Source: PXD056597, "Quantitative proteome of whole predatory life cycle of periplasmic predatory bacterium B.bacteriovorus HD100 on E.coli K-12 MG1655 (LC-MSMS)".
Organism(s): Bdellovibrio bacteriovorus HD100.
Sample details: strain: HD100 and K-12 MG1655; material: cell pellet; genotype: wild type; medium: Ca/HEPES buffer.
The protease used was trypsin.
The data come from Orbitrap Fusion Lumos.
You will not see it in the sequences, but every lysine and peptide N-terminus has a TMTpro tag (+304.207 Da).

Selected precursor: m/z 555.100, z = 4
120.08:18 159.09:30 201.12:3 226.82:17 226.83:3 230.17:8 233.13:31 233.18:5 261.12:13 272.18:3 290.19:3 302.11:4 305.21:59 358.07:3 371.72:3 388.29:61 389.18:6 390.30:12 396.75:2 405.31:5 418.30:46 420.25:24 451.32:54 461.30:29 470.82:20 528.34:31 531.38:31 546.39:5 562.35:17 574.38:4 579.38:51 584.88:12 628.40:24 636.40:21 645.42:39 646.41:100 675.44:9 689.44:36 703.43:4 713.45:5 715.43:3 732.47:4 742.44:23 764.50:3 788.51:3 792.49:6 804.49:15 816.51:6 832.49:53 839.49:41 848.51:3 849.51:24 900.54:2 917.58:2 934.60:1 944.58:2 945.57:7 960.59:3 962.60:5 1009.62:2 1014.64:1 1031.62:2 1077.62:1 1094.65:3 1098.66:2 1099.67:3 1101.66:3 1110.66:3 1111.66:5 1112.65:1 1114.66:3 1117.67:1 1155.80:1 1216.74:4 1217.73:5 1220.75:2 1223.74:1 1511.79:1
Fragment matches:
- 305.21: intact tag
- 451.32: y1
- 832.49: b5-NH3
- 418.30: b1
- 645.42: b3
- 528.34: y4++
- 531.38: b2
- 849.51: b5
- 628.40: y6++
- 470.82: y3++
- 120.08: imm. F
- 390.30: a1
- 584.88: y5++
- 945.57: b6-NH3
- 792.49: b4
- 962.60: b6
- 713.45: y8++
- 764.50: a4
- 1031.62: b7-H2O
- 900.54: y11++
- 944.58: b6-H2O
- 934.60: a6
Potential peptides:
1) LLNFGLSLDGKK (0.99)
Calculated mass: 2216.3714 Da | Share of listed intensity explained: 41% | Cleavages seen: 10 of 11 | Taxon: Bdellovibrio bacteriovorus